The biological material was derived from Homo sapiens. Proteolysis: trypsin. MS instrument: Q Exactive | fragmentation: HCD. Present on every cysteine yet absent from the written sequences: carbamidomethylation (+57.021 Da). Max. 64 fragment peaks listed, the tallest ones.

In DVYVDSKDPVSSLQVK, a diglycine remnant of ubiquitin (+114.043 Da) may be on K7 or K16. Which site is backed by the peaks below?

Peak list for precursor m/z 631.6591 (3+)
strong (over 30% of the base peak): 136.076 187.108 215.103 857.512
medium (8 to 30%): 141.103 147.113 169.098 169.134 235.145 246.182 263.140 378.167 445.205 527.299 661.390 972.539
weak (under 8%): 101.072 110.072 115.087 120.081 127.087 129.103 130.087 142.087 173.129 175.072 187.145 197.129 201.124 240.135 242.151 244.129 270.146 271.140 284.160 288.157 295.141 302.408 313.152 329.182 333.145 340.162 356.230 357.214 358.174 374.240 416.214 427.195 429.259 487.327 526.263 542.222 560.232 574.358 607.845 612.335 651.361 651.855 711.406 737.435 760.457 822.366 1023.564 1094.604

For y6+ at 661.390, y8+ at 857.512 and y9+ at 972.539, K7 gives a match and placement on K16 gives none. Assigned site K7: DVYVDSK(gg)DPVSSLQVK.

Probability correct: 0.99
Annotated peaks: 147.113 y1+; 246.182 y2+; 374.240 y3+; 487.327 y4+; 574.358 y5+; 661.390 y6+; 760.457 y7+; 857.512 y8+; 429.259 y8++; 972.539 y9+; 607.845 y10++; 651.361 y11++; 215.103 b2+; 378.167 b3+; 129.103 y1-H2O+; 130.087 y1-NH3+; 356.230 y3-H2O+; 357.214 y3-NH3+; 187.108 a2+; 169.134 int(PV-CO); 173.129 int(SL-CO); 175.072 int(SS); 197.129 int(PV); 201.124 int(SL); 235.145 int(VY-CO); 242.151 int(LQ); 263.140 int(VY); 270.146 int(SSL-H2O); 284.160 int(PVS); 288.157 int(SSL); 329.182 int(SLQ); 358.174 int(K(gg)D); 416.214 int(SSLQ); 427.195 int(DSK(gg)-H2O); 445.205 int(DSK(gg)); 560.232 int(DSK(gg)D); 612.335 int(PVSSLQ); 101.072 Q immonium; 136.076 Y immonium